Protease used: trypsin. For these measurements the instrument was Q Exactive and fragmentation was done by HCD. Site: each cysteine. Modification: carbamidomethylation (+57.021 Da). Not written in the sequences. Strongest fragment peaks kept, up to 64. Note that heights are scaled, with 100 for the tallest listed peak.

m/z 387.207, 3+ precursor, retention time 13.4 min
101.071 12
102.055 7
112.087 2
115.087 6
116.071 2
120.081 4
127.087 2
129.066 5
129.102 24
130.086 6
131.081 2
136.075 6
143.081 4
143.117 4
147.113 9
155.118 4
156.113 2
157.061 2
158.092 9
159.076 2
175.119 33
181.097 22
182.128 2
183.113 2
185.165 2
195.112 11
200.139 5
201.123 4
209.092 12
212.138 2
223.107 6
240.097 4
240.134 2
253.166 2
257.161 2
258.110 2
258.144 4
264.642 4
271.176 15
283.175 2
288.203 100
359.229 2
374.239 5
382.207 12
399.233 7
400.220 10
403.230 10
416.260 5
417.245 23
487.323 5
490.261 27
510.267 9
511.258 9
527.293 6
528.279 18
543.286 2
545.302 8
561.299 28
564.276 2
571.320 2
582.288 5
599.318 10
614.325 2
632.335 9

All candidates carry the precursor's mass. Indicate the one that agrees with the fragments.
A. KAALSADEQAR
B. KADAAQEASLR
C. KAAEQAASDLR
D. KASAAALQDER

Answer: C
Number of matched b and y ions: 3 for A, 3 for B, 12 for C and 2 for D.

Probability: 99%
Marked peaks: y2 288.203, y1 175.119, y5 561.299, y4 490.261, b5 528.279, b3 271.176, b4-H2O 382.207, imm(Q) 101.071, b4 400.220, b6 599.318, y3 403.230, b5-H2O 510.267, y1-NH3 158.092, y6 632.335, imm(E) 102.055, internal AA-CO 115.087, b2 200.139, b6-NH3 582.288, internal AA 143.081, internal EQ-H2O 240.097, b5++ 264.642, b3-H2O++ 127.087, b3-H2O 253.166, y5-H2O 543.286, b2-NH3 183.113, internal AS-CO 131.081, y6-H2O 614.325, b2-H2O 182.128, imm(R-NH3) 112.087, internal AS 159.076, internal EQ 258.110, a6 571.320